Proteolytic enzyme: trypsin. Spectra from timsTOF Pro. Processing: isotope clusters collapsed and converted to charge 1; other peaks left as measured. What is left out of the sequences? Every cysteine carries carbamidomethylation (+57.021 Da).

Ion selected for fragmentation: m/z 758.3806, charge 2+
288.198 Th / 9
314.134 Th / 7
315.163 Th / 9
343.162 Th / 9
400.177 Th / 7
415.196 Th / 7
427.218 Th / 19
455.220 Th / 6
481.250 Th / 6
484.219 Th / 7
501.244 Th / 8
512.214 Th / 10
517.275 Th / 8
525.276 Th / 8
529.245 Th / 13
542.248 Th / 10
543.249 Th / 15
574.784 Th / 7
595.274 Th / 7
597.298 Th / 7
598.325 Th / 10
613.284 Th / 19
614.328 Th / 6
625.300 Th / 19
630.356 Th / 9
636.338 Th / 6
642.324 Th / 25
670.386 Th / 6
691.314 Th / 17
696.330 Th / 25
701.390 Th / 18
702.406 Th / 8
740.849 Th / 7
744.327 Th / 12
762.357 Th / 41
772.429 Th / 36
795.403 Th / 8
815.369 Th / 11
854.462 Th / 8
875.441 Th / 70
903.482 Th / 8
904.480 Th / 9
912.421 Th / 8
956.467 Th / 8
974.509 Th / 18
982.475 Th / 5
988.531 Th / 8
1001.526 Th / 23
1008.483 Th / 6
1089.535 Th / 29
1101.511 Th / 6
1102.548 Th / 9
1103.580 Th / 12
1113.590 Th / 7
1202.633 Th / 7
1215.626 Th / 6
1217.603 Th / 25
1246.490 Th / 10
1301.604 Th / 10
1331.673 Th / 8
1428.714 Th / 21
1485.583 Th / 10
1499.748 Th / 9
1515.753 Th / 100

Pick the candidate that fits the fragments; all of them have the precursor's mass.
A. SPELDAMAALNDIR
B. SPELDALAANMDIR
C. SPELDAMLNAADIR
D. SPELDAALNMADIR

Option A. b and y ions matched in the spectrum: 17 for A, 12 for B, 13 for C and 11 for D.

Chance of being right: 99%
What each peak is: y2 at 288.198 | b3 at 314.134 | int. LND at 343.162 | b4 at 427.218 | y4 at 517.275 | b5 at 542.248 | b6-H2O at 595.274 | b6 at 613.284 | y5 at 630.356 | y6 at 701.390 | b7 at 744.327 | y7 at 772.429 | b8 at 815.369 | y8 at 903.482 | y8+i at 904.480 | y9 at 974.509 | y10 at 1089.535 | y11 at 1202.633 | y12 at 1331.673 | y13 at 1428.714 | prec at 1515.753